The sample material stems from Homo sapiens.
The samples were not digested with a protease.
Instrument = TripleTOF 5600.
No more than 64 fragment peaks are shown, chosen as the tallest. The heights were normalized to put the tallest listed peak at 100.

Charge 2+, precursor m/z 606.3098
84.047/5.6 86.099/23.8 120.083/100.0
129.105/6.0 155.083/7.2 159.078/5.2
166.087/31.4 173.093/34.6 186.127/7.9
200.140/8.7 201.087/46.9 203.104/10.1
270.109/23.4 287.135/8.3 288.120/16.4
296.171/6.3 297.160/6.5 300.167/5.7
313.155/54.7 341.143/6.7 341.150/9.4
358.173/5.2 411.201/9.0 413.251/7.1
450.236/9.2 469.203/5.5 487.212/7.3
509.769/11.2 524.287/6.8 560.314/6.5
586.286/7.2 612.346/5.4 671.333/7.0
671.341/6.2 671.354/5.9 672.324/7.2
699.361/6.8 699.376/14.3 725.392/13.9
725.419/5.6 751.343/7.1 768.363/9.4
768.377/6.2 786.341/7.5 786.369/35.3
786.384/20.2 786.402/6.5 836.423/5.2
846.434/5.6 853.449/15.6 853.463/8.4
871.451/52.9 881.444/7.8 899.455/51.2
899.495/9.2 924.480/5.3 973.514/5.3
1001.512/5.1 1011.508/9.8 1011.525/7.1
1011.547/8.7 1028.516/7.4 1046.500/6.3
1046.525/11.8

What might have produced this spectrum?
AESAQGKNIFF (almost certain, 99%)

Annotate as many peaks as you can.
86.099  Imm-L/I
120.083  Imm-F
159.078  SA internal
166.087  y(1)
173.093  a(2)
201.087  b(2)
270.109  b(3)-18
287.135  SAQ internal
288.120  b(3)
300.167  GKN internal
313.155  y(2)
341.143  b(4)-18
413.251  GKNI internal
450.236  b(9)^2
469.203  b(5)-18
487.212  b(5)
672.324  b(7)
725.392  y(6)
768.363  b(8)-18
786.369  b(8)
836.423  y(7)-17
853.463  y(7)
881.444  b(9)-18
899.455  b(9)
924.480  y(8)
1011.525  y(9)
1028.516  b(10)-18
1046.525  b(10)

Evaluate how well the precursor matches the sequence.
Theory gives m/z 606.3064; the error is then +5.6 ppm.

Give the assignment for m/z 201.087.
Ion b(2) is the peak at m/z 201.087: the first 2 residues (AE), charge 1+.